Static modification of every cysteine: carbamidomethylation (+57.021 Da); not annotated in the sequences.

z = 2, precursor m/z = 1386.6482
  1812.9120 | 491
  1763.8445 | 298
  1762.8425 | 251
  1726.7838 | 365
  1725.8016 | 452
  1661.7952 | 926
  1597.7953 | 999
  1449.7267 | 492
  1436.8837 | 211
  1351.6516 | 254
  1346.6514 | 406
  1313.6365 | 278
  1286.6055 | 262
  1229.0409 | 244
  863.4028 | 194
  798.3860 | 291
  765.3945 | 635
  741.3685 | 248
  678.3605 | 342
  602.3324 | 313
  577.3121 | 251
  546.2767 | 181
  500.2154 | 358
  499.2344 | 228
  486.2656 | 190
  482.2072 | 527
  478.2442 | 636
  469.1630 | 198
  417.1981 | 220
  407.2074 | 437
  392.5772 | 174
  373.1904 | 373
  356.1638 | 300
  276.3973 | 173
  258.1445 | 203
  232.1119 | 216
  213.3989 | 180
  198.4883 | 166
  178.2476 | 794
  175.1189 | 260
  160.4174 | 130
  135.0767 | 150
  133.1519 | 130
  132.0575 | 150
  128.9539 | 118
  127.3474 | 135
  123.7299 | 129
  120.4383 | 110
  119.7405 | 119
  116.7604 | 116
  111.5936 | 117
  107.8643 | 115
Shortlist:
#1 QMLSGIQGMTPDVQNM(+15.99)M(+15.99)LSSIATMR (confidence 45%)
#2 QMLSGIQGMTPDVQNM(+15.99)M(+15.99)LSSLATMR (confidence 45%)
Leucine and isoleucine cannot be told apart here.
Precursor neutral mass: 2771.282 Da
What each peak is, assuming the first:
mz,ion
1661.80,y15-CH4SO
478.24,y4
765.39,y7
1449.73,y13-CH4SO
1725.80,y15
407.21,y3
373.19,b3
500.22,b5-NH3
678.36,y6
356.16,b3-NH3
1763.84,y16-CH4SO M+1
798.39,b8-NH3
175.12,y1
1762.84,y16-CH4SO
499.23,b5-H2O
232.11,a2
258.14,internal LSG
863.40,y15++

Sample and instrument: The sample originates from Prevotella intermedia ATCC 25611 = DSM 20706. Sample conditions: strain: ATCC 25611. Peptides were generated by digestion with trypsin. Instrument | Orbitrap Fusion Lumos.